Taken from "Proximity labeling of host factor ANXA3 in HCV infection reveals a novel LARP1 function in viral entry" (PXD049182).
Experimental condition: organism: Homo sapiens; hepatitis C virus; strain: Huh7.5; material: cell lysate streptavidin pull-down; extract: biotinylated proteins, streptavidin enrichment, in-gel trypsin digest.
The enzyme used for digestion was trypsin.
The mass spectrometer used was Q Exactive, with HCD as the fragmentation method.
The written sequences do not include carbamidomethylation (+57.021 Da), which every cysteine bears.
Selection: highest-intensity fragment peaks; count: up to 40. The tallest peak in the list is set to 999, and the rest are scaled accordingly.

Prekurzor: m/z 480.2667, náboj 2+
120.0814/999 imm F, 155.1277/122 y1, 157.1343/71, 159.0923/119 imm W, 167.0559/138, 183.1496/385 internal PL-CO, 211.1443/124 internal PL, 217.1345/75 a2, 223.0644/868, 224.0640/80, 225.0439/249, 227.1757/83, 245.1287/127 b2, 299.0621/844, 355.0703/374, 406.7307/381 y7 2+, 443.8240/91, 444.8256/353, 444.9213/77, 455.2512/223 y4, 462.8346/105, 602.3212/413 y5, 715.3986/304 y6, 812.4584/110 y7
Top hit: FPLFGGWK(+8.01) (99%)
Elemental formula: C44[13C]6H66N8[15N]2O9
Theoretical neutral mass: 958.5156 Da
Mass error: +3.4 ppm
Matched intensity: 50%
Residues the ladder does not order: G5-W7